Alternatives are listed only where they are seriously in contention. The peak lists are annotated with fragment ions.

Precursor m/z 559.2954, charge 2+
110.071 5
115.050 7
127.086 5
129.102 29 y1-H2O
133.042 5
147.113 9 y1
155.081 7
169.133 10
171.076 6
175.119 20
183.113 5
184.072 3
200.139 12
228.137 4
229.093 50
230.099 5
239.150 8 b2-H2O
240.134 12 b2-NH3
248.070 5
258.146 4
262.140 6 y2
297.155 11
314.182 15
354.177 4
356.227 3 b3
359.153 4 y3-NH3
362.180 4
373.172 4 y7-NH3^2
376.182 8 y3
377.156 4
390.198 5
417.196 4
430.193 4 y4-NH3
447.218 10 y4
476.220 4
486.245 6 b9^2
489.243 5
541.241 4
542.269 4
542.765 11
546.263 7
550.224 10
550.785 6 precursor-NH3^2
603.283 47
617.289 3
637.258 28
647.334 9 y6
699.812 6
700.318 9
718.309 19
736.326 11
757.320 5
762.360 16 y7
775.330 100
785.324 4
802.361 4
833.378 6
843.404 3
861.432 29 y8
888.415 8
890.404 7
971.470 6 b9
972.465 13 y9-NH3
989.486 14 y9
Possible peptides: {"KQVDSLANDK": "secure"}
Modifications: none | Elemental formula: C46H80N14O18 | Calculated mass: 1116.5775 Da | Mass error: -1.1 ppm | Intensity explained: 28% | Bond coverage: 8 of 9 | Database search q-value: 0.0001 | Protein match: KRT4 protein (KRT4, A4IFP2) | Position in protein: 207-216 | Protein's organism: Bos taurus | Order not fixed by the main ion series: S5-L6
Looks chimeric with: GGNIGDGGGAADR (2+), giving b2 115.05, y1 175.12, b3 229.09, y5 489.24, y6 546.26, y7 603.28, y8 718.31, y9 775.33, y10 888.42

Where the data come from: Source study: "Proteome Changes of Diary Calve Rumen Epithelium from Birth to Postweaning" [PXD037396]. Derived from Bos taurus. Sample conditions: strain: Holstein; material: rumen epithelium. Digestion enzyme: trypsin. MS instrument: Q Exactive HF | fragmentation: HCD.